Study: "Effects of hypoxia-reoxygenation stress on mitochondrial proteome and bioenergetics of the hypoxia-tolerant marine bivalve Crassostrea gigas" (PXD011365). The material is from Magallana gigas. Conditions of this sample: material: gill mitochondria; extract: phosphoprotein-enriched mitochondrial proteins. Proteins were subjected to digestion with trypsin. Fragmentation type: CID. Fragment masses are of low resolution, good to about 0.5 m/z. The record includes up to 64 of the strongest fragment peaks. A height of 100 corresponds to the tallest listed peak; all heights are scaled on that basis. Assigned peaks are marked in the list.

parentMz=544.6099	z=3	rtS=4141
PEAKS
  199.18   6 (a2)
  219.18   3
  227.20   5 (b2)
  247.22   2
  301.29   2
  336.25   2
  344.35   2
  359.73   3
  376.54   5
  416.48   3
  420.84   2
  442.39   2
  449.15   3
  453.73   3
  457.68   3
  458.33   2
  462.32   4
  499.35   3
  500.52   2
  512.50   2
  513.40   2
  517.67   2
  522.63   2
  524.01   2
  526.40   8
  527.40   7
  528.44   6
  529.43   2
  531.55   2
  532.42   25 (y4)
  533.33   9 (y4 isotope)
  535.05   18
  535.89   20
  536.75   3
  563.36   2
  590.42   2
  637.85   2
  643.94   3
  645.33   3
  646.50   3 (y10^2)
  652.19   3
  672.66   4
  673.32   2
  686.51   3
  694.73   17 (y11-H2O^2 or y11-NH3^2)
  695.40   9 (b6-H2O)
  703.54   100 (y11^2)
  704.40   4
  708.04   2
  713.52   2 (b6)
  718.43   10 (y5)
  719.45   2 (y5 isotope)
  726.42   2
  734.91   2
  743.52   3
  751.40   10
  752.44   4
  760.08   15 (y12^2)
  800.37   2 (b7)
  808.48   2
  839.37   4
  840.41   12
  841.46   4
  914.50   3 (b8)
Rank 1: IINKEDSNWWQAK
Estimated confidence: near certain
Could also be: n/a
Cleavages seen: 7 of 12
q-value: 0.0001
Stretches of unproven order: K4-D6, W10-K13